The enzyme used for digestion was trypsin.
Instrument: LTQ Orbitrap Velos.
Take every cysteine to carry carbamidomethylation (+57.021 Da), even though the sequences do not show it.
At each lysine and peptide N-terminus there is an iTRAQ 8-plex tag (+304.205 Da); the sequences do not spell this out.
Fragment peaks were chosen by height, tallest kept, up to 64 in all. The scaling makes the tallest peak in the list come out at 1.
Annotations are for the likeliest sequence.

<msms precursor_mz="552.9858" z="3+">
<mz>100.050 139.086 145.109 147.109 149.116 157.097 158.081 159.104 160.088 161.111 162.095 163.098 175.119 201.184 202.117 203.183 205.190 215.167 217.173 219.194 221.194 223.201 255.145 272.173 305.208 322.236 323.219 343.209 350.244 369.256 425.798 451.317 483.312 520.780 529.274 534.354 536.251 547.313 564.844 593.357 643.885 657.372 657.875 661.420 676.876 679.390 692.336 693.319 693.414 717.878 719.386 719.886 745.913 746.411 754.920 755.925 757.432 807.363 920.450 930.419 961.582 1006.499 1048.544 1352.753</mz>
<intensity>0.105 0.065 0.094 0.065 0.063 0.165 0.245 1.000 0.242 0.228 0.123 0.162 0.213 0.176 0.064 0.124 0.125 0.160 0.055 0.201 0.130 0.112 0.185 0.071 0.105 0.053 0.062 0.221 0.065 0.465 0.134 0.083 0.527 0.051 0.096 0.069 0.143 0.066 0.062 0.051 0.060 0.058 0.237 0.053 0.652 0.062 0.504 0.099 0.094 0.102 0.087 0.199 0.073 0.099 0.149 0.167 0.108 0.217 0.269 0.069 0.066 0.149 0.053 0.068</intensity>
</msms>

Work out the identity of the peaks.
175.12 = y1; 272.17 = y2; 343.21 = y3; 529.27 = y5; 692.34 = y6; 807.36 = y7; 920.45 = y8; 369.26 = b1(2+); 425.80 = b2(2+); 483.31 = b3(2+); 564.84 = b4(2+); 593.36 = b5(2+); 657.88 = b6(2+); 255.15 = y2-17; 547.31 = prec-17(3+)

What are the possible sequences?
KIDYGEAPR (99%)

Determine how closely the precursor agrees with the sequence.
From the calculated m/z, 552.9892, an error of -6.1 ppm follows.

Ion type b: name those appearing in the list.
b1, b2, b3, b4, b5 and b6.

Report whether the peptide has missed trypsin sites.
1, namely after K1.

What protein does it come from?
TNase-like domain-containing protein (PHATRDRAFT_50440, B7GE46), residues 676 to 684.